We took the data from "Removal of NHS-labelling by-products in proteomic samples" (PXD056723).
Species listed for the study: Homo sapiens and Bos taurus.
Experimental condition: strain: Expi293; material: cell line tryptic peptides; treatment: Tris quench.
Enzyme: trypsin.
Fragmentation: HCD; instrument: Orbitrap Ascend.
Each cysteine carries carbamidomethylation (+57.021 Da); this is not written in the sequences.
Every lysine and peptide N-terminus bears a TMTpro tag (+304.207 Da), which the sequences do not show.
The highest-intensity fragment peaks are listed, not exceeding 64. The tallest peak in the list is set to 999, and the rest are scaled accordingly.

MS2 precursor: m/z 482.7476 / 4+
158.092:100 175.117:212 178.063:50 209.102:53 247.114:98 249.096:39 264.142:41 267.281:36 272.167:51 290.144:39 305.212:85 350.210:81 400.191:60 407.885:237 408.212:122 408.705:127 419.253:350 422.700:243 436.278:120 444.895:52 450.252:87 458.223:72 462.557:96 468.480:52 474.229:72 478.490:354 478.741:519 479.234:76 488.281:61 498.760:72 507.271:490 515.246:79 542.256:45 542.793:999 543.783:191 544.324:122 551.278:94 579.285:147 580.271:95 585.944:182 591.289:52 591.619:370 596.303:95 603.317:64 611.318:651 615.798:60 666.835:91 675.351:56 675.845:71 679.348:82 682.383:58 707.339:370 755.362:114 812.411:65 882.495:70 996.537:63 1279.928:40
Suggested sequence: NCQHANAERPTVAR (prob. 0.99)
Modified residues: only the fixed ones
Mass error: -8.0 ppm
Share of listed intensity explained: 69%
Cleavages seen: 9 of 13
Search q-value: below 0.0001
Protein: U3 small nucleolar RNA-associated protein 18 homolog (UTP18, Q9Y5J1)
Organism: Homo sapiens
Observed mass: 1926.961 Da
Stretches of unproven order: A7-E8, P10-A13
Peak annotations: {"y1-NH3": 158.09, "y1": 175.12, "HA internal": 209.10, "y5 2+": 272.17, "whole tag": 305.21, "y6 2+": 350.21, "y11 3+": 407.89, "b1": 419.25, "b4 2+": 422.70, "y8 2+": 450.25, "b5 2+": 458.22, "b9 3+": 462.56, "precursor-NH3 4+": 478.49, "precursor-NH3 4+ isotope": 478.74, "y9-NH3 2+": 498.76, "y9 2+": 507.27, "b6 2+": 515.25, "b7-NH3 2+": 542.26, "y10 2+": 542.79, "a2": 551.28, "b2": 579.29, "y11 2+": 611.32, "y12-NH3 2+": 666.84, "y12 2+": 675.35, "a3": 679.35, "y6-NH3": 682.38, "b3": 707.34, "y13 2+": 755.36}